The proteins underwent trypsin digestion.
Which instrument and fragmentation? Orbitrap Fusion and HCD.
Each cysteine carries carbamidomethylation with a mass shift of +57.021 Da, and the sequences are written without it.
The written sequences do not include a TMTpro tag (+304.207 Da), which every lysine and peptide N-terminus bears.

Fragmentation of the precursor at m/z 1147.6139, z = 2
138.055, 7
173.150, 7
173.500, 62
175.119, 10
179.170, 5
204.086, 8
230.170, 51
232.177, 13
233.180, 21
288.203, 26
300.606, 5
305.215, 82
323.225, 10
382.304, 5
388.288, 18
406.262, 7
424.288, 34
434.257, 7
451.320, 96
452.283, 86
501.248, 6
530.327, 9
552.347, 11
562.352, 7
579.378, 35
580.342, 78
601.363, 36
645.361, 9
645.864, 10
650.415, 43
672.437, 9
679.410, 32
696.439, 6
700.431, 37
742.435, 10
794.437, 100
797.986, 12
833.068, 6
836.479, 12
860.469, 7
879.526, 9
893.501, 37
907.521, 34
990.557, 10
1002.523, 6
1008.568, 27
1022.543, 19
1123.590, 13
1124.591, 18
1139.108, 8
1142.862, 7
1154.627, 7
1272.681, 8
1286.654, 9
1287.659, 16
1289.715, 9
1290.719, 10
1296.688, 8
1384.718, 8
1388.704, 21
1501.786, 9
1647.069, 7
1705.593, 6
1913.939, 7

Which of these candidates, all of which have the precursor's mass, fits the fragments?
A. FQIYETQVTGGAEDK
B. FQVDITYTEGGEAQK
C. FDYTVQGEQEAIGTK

B = FQVDITYTEGGEAQK. The b and y ion matches total 3 for A, 15 for B and 2 for C.

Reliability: almost certain, 99%
Fragment annotation: y(1) (451.320); y(2) (579.378); y(3) (650.415); y(5) (836.479); y(6) (893.501); y(7) (1022.543); y(8) (1123.590); y(9) (1286.654); b(1) (452.283); b(2) (580.342); b(3) (679.410); b(4) (794.437); b(5) (907.521); b(6) (1008.568); b(8) (1272.681); y(2)-17 (562.352); b(6)-18 (990.557); a(1) (424.288); a(2) (552.347); a(5) (879.526); prec-17^2 (1139.108); whole tag (305.215); y(8) iso1 (1124.591)